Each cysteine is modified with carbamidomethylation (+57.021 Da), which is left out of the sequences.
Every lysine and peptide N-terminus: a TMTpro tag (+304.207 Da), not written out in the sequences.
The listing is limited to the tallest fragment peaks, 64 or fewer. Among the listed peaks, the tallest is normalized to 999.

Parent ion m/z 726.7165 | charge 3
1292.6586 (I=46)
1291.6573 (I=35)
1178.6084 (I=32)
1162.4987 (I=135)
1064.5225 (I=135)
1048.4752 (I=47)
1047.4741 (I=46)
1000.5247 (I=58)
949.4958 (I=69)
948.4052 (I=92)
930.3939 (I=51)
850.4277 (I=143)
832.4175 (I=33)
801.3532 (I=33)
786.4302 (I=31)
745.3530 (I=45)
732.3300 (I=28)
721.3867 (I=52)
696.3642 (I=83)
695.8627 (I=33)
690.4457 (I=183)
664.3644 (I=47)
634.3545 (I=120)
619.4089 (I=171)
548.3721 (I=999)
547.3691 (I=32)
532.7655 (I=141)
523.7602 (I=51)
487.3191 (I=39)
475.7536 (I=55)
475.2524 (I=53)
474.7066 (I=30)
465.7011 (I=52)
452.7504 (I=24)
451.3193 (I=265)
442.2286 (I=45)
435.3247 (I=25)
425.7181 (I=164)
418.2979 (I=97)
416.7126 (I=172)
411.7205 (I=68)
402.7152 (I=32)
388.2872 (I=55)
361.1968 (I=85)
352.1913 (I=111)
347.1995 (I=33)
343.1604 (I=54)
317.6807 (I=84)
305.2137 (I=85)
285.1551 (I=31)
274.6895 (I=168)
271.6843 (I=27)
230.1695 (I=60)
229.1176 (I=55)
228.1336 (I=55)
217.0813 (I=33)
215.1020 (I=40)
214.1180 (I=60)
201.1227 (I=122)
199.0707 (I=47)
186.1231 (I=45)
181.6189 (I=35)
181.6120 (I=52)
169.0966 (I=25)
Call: IS(ph)M(ox)SEVDLNVAAPK
Certainty: secure
Mods: phosphorylation on S2 and oxidation on M3 | Elemental formula: C79[13C]14H159N18[15N]4O32PS | Mass error: -1.1 ppm | Backbone bonds with an ion: 9 of 13 | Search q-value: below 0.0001 | Observed mass: 2177.128 Da | Order taken from the database: S2-M3, S4-E5, L8-V10
Annotation: 169.0966: int AP | 186.1231: int NV-CO | 199.0707: int SE-H2O | 201.1227: int EV-CO | 214.1180: int NV | 215.1020: int VD | 217.0813: int SE | 228.1336: int LN | 229.1176: int EV | 274.6895: y2(2+) | 285.1551: int NVA | 305.2137: intact tag | 343.1604: int DLN | 418.2979: b1 | 442.2286: int VDLN | 451.3193: y1 | 487.3191: b2-H3PO4 | 548.3721: y2 | 619.4089: y3 | 634.3545: b3-H3PO4 | 690.4457: y4 | 721.3867: b4-H3PO4 | 732.3300: b3 | 801.3532: b4-H2O | 850.4277: b5-H3PO4 | 930.3939: b5-H2O | 948.4052: b5 | 949.4958: b6-H3PO4 | 1047.4741: b6 | 1048.4752: b6 iso1 | 1064.5225: b7-H3PO4 | 1162.4987: b7 | 1291.6573: b9-H3PO4 | 1292.6586: b9-H3PO4 iso1

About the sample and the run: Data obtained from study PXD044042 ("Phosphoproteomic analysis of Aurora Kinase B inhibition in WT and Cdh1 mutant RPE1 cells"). Organism of origin: Homo sapiens. Urea lysis, reduction/alkylation, LysC/trypsin digestion, TMT16 labelling, pooling, Fe-NTA phosphopeptide enrichment, StageTip desalting; hrMS2 on Orbitrap Eclipse (flow-through fractionated by basic reverse phase for RTS-SPS-MS3). Sample conditions: strain: RPE1; material: cells; tmt mix: wild type and Cdh1 mutant, barasertib and untreated. The digest was prepared with trypsin. How were the spectra acquired? On Orbitrap Eclipse, using HCD.